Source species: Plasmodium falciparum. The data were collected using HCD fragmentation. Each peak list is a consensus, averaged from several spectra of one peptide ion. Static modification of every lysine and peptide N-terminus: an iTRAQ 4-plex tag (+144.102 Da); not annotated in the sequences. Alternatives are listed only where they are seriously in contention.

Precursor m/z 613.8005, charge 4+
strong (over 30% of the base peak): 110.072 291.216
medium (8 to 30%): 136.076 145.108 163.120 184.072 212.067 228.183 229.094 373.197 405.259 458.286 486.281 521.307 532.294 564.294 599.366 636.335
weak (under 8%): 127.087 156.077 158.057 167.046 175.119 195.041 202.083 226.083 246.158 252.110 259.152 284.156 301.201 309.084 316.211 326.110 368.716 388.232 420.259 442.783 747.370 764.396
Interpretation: NNLIHGNNNNSNTHQDTEK
Match confidence: very strong
Modifications: only the fixed ones; Chemical formula: C93[13C]6H158N34[15N]2O37; Calculated monoisotopic mass: 2451.1731 Da; Residues the ladder does not order: G6-H14
Peak annotations: 110.072 = immonium H; 291.216 = y1; 486.281 = b3; 145.108 = whole tag; 229.094 = internal-NN; 599.366 = b4; 521.307 = y3; 373.197 = b2; 458.286 = a3; 184.072 = internal-NS-H2O; 636.335 = y4; 747.370 = y5-NH3; 259.152 = b1; 420.259 = y2; 764.396 = y5; 202.083 = internal-NS; 368.716 = b5²⁺